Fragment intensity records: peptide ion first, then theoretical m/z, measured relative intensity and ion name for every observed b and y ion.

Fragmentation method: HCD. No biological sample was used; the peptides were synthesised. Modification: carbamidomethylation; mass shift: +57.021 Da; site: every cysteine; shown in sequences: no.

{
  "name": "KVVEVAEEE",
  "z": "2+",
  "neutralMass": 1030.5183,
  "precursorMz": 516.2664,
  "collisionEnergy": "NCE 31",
  "mass": [148.06, 228.17, 277.10, 313.70, 327.24, 378.22, 406.15, 456.28, 477.18, 555.35, 576.25, 626.39, 705.29, 755.43, 884.47],
  "rel": [1.000, 0.043, 0.272, 0.033, 0.163, 0.022, 0.043, 0.141, 0.087, 0.435, 0.033, 0.359, 0.011, 0.511, 0.261],
  "label": ["y1", "b2", "y2", "b6++", "b3", "b7++", "y3", "b4", "y4", "b5", "y5", "b6", "y6", "b7", "b8"]
}

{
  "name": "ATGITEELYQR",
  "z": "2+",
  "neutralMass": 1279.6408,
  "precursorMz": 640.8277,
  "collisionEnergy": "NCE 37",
  "mass": [173.09, 175.12, 230.11, 303.18, 343.20, 444.25, 466.24, 579.32, 708.37, 837.41, 938.46, 1051.54, 1108.56],
  "rel": [0.140, 0.170, 0.090, 0.080, 0.020, 0.010, 0.190, 0.270, 0.350, 0.330, 1.000, 0.060, 0.280],
  "label": ["b2", "y1", "b3", "y2", "b4", "b5", "y3", "y4", "y5", "y6", "y7", "y8", "y9"]
}

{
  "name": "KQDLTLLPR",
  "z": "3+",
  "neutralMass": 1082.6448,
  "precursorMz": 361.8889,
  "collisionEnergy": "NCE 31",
  "mass": [136.59, 175.12, 193.13, 257.16, 272.17, 372.19, 385.26, 485.27, 498.34, 586.32, 599.39, 699.40],
  "rel": [0.030, 0.500, 0.010, 0.050, 1.000, 0.220, 0.490, 0.140, 0.480, 0.100, 0.060, 0.070],
  "label": ["y2++", "y1", "y3++", "b2", "y2", "b3", "y3", "b4", "y4", "b5", "y5", "b6"]
}

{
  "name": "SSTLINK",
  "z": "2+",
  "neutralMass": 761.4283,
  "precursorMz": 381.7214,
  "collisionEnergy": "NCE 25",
  "mass": [147.11, 175.07, 244.17, 261.16, 276.12, 294.69, 338.21, 374.24, 389.20, 487.32, 588.37, 675.40],
  "rel": [0.200, 0.390, 0.050, 0.500, 0.050, 0.090, 0.010, 0.720, 0.040, 0.570, 1.000, 0.240],
  "label": ["y1", "b2", "y4++", "y2", "b3", "y5++", "y6++", "y3", "b4", "y4", "y5", "y6"]
}

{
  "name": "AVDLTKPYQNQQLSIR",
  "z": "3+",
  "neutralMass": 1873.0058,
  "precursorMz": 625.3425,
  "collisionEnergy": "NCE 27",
  "mass": [171.11, 175.12, 286.14, 288.20, 375.24, 399.22, 488.32, 500.27, 616.38, 623.83, 629.82, 687.88, 738.40, 744.44, 794.94, 852.46, 858.48, 888.48, 901.99, 986.54, 1016.54, 1246.65],
  "rel": [0.250, 0.030, 0.180, 0.010, 0.080, 0.020, 0.090, 0.040, 0.090, 0.110, 0.020, 0.120, 0.210, 0.050, 0.170, 1.000, 0.080, 0.010, 0.010, 0.020, 0.020, 0.180],
  "label": ["b2", "y1", "b3", "y2", "y3", "b4", "y4", "b5", "y5", "y10++", "b11++", "y11++", "y12++", "y6", "y13++", "y14++", "y7", "b8", "y15++", "y8", "b9", "y10"]
}

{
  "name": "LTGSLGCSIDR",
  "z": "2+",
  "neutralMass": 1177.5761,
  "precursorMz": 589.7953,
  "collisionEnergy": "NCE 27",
  "mass": [175.12, 215.14, 272.16, 290.15, 359.19, 403.23, 410.70, 454.22, 472.28, 482.73, 490.26, 533.25, 650.29, 689.33, 707.31, 820.40, 907.43, 964.45, 1065.50],
  "rel": [0.100, 0.480, 0.020, 0.070, 0.160, 0.040, 0.080, 0.020, 0.070, 0.100, 0.130, 0.270, 0.180, 0.010, 1.000, 0.290, 0.140, 0.900, 0.180],
  "label": ["y1", "b2", "b3", "y2", "b4", "y3", "y7++", "y8++", "b5", "y9++", "y4", "y10++", "y5", "b7", "y6", "y7", "y8", "y9", "y10"]
}

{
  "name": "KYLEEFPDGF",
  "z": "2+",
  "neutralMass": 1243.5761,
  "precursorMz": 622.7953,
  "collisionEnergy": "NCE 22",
  "mass": [166.09, 223.11, 292.17, 338.13, 405.25, 435.19, 454.23, 511.75, 534.29, 540.26, 582.26, 663.33, 711.30, 810.40, 840.34, 907.46, 953.43, 1022.48, 1079.50],
  "rel": [0.260, 0.280, 0.030, 0.040, 0.100, 0.790, 0.010, 0.020, 0.110, 0.070, 0.340, 0.310, 0.040, 1.000, 0.050, 0.050, 0.020, 0.300, 0.310],
  "label": ["y1", "y2", "b2", "y3", "b3", "y4", "b7++", "b8++", "b4", "b9++", "y5", "b5", "y6", "b6", "y7", "b7", "y8", "b8", "b9"]
}

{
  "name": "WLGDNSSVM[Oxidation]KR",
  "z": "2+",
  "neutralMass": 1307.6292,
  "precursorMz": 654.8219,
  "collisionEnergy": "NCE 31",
  "mass": [175.12, 300.17, 303.21, 357.19, 419.22, 450.25, 472.22, 476.73, 505.24, 549.32, 561.78, 586.26, 636.35, 723.38, 837.42, 952.45, 1009.47, 1122.56],
  "rel": [0.120, 0.270, 0.030, 0.040, 0.060, 0.040, 0.050, 0.030, 0.470, 0.050, 0.380, 0.010, 0.110, 0.130, 0.190, 0.100, 1.000, 0.130],
  "label": ["y1", "b2", "y2", "b3", "y7++", "y3", "b4", "y8++", "y9++", "y4", "y10++", "b5", "y5", "y6", "y7", "y8", "y9", "y10"]
}

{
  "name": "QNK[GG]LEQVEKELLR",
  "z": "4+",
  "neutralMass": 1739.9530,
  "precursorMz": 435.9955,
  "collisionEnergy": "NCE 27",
  "mass": [175.12, 243.11, 288.20, 329.72, 338.87, 364.19, 394.24, 401.29, 443.77, 500.29, 507.80, 530.33, 538.31, 572.32, 628.86, 658.42, 787.47, 886.54],
  "rel": [0.290, 0.060, 0.240, 0.200, 0.050, 0.050, 0.240, 0.240, 0.570, 0.140, 0.640, 0.400, 0.080, 1.000, 0.410, 0.770, 0.420, 0.140],
  "label": ["y1", "b2", "y2", "y5++", "y8+++", "b5++", "y6++", "y3", "y7++", "y11+++", "y8++", "y4", "y12+++", "y9++", "y10++", "y5", "y6", "y7"]
}

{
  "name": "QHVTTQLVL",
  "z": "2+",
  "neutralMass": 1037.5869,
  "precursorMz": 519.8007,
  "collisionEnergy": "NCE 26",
  "mass": [132.10, 231.17, 266.12, 344.25, 348.18, 365.19, 404.72, 454.25, 466.24, 567.29, 695.35, 808.43, 907.50],
  "rel": [0.090, 0.220, 0.010, 0.010, 0.150, 0.030, 0.340, 0.080, 0.010, 0.030, 0.570, 1.000, 0.110],
  "label": ["y1", "y2", "b2", "y3", "b6++", "b3", "b7++", "b8++", "b4", "b5", "b6", "b7", "b8"]
}

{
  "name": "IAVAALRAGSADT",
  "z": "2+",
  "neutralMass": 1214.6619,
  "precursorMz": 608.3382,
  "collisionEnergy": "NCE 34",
  "mass": [120.07, 185.13, 235.09, 284.20, 355.23, 412.26, 426.27, 677.32, 695.46, 790.41, 823.51, 861.44, 910.55, 932.48, 981.58, 1031.55, 1096.61, 1102.59],
  "rel": [0.120, 1.000, 0.120, 0.240, 0.060, 0.020, 0.030, 0.090, 0.040, 0.150, 0.020, 0.260, 0.020, 0.430, 0.030, 0.240, 0.030, 0.130],
  "label": ["y1", "b2", "y2", "b3", "b4", "b9++", "b5", "y7", "b7", "y8", "b9", "y9", "b10", "y10", "b11", "y11", "b12", "y12"]
}

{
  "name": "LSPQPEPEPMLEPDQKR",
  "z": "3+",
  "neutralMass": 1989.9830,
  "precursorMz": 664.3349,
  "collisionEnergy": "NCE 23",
  "mass": [201.12, 322.18, 426.23, 557.29, 643.35, 670.34, 783.39, 895.94],
  "rel": [0.062, 0.021, 0.062, 0.062, 0.062, 0.125, 1.000, 0.146],
  "label": ["b2", "y5++", "b4", "y9++", "y5", "y11++", "y13++", "y15++"]
}

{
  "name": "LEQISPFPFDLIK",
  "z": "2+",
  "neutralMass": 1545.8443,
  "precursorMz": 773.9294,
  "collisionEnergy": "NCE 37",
  "mass": [147.11, 243.13, 260.20, 371.19, 373.28, 484.28, 488.31, 488.78, 532.29, 571.31, 635.38, 732.43, 879.50, 976.55, 1063.58, 1176.67],
  "rel": [0.130, 0.540, 0.070, 0.770, 0.120, 0.050, 0.160, 0.020, 0.010, 0.020, 0.050, 1.000, 0.150, 0.430, 0.410, 0.100],
  "label": ["y1", "b2", "y2", "b3", "y3", "b4", "y4", "y8++", "y9++", "b5", "y5", "y6", "y7", "y8", "y9", "y10"]
}

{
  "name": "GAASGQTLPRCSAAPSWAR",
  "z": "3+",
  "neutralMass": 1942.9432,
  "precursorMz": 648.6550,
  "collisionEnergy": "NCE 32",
  "mass": [129.07, 175.12, 200.10, 246.16, 287.14, 308.66, 344.16, 503.23, 519.27, 573.26, 581.28, 616.32, 629.81, 686.35, 687.36, 736.88, 758.39, 800.90, 829.41, 845.43, 872.93, 908.45, 1005.46],
  "rel": [0.170, 0.090, 0.110, 0.020, 0.060, 0.090, 0.020, 0.020, 0.030, 0.020, 0.040, 0.220, 0.660, 0.250, 0.060, 0.670, 0.050, 0.290, 0.860, 0.020, 1.000, 0.470, 0.040],
  "label": ["b2", "y1", "b3", "y2", "b4", "y5++", "b5", "y9++", "y4", "b7", "y10++", "y5", "y11++", "b8", "y6", "y13++", "y7", "y14++", "y15++", "y8", "y16++", "y17++", "y9"]
}